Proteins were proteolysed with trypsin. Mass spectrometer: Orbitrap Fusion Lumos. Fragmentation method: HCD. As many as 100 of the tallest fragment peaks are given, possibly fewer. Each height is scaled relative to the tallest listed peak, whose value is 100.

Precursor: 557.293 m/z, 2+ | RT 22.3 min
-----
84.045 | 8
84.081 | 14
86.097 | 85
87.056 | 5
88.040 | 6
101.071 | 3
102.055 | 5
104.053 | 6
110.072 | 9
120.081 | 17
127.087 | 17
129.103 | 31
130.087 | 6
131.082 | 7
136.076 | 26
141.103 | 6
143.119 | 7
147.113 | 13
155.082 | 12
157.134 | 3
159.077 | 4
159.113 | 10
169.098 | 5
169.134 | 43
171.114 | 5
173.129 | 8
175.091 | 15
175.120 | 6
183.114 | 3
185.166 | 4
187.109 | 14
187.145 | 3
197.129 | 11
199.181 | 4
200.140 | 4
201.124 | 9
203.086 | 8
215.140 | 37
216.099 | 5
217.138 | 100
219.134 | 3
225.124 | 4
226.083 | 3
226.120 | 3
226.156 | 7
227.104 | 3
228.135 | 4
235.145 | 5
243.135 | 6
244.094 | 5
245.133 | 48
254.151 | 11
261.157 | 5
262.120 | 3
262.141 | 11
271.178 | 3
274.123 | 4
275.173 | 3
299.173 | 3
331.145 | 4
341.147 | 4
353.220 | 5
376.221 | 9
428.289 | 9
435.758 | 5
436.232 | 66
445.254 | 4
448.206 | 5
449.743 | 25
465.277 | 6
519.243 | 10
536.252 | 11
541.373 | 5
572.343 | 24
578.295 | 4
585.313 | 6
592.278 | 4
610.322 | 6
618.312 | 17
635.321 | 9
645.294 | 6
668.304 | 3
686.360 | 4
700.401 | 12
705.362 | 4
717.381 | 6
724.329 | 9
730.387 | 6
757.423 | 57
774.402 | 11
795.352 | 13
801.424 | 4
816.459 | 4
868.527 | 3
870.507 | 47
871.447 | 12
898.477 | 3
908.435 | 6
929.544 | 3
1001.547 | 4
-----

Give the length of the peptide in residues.
Number of residues: 11.

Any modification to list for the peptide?
Yes. To report: deamidation on N9.

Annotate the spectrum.
y1 +K 147.113
y2 +D 262.141
y4 +AN[Deamidated] 448.206
y5 +A 519.243
y6 +V 618.312
y7 +V 717.381
y8 +G 774.402
y9²⁺ +P 436.232
b2 +EL 243.135
y1-H2O 129.103
y1-NH3 130.087
b2-H2O 225.124
a1 102.055
a2 215.140
int PGV 254.151
int PGVV 353.220
E-H2O immonium 84.045
K-NH3 immonium 84.081
L/I immonium 86.097
D immonium 88.040

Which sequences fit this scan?
ELPGVVAAN[Deamidated]DK (prob. 0.95)

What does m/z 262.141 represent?
You are looking at y2 at m/z 262.141, which corresponds to the last 2 residues (DK), charge 1+.